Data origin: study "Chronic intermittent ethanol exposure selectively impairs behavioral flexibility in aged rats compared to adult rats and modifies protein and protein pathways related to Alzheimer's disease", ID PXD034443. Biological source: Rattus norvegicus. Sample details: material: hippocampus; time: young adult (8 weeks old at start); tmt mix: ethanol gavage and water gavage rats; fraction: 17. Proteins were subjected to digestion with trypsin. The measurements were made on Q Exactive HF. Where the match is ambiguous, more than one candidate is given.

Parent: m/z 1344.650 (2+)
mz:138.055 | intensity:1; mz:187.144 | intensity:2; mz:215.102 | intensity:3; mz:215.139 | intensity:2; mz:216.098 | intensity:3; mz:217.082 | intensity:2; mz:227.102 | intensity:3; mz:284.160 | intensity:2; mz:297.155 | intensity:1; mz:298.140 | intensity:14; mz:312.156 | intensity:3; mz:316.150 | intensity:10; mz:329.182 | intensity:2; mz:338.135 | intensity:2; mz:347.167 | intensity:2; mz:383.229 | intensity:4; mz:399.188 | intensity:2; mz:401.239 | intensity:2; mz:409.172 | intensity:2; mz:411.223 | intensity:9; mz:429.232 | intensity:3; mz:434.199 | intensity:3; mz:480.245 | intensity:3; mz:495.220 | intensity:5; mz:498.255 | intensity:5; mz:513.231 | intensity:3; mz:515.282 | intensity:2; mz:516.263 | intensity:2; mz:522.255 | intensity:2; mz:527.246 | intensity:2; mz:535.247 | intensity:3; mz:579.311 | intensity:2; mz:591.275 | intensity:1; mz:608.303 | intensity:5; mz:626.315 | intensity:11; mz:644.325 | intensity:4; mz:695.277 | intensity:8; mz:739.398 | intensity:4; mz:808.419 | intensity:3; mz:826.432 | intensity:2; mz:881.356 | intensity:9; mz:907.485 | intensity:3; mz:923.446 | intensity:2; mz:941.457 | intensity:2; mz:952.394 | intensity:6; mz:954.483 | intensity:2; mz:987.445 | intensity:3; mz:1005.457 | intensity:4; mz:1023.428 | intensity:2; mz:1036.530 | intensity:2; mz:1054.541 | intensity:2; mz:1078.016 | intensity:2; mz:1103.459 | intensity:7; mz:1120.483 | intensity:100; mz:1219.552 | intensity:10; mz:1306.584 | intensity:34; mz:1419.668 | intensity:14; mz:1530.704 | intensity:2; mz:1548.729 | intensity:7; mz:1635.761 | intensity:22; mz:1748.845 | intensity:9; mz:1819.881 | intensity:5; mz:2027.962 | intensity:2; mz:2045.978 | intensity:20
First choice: VDTLSQPEALSQISVPAAWC[+57.0215]TSGRD
Assignment confidence: 99%
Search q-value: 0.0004; Protein match: N-terminal EF-hand calcium-binding protein 2 (Necab2, F1LQY6); Protein positions: 365-389; Organism: Rattus norvegicus; Measured neutral mass: 2687.285 Da
Identified fragments:
| m/z | ion |
|---|---|
| 1120.483 | y(10) |
| 1306.584 | y(12) |
| 1419.668 | y(13) |
| 298.140 | b(3)-H2O |
| 626.315 | b(6)-H2O |
| 1219.552 | y(11) |
| 316.150 | b(3) |
| 881.356 | y(7) |
| 411.223 | b(4)-H2O |
| 695.277 | y(6) |
| 1103.459 | y(10)-NH3 |
| 952.394 | y(8) |
| 498.255 | b(5)-H2O |
| 644.325 | b(6) |
| 535.247 | y(5) |
| 216.098 | internal-SQ |
| 227.102 | internal-PE |
| 429.232 | b(4) |
| 434.199 | y(4) |
| 215.102 | b(2) |
| 1023.428 | y(9) |
| 187.144 | internal-TL-CO |
| 1530.704 | y(14)-NH3 |
| 2027.962 | y(19)-NH3 |
| 1054.541 | b(10) |
| 941.457 | b(9) |
| 329.182 | internal-LSQ |
| 1036.530 | b(10)-H2O |
| 347.167 | y(3) |
| 215.139 | internal-TL |
| 284.160 | internal-SVP |
| 516.263 | b(5) |
| 217.082 | internal-DT |
| 401.239 | a(4) |
| 923.446 | b(9)-H2O |
| 1078.016 | y(20)-H2O++ |